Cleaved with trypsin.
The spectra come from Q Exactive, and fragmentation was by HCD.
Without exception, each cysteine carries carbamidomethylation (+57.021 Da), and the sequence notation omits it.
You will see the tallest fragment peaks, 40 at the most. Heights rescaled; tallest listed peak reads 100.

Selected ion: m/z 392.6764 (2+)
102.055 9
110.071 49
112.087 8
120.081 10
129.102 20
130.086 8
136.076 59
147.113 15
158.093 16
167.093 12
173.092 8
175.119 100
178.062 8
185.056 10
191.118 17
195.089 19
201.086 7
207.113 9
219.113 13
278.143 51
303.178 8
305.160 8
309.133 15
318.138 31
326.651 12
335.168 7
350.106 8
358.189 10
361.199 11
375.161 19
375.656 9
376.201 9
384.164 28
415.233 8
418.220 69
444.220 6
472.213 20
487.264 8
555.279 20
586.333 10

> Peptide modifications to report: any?
None to report.

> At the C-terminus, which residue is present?
R, that is, arginine.

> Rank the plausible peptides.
{"HGGDGWR": 0.90}

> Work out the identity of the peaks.
y1+: 175.119
y3+: 418.220
Imm-H: 110.071
parent-NH3++: 384.164
b2+: 195.089
y1-NH3+: 158.093
a2+: 167.093
y2+: 361.199
Imm-R-NH3: 112.087

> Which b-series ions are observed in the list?
b2.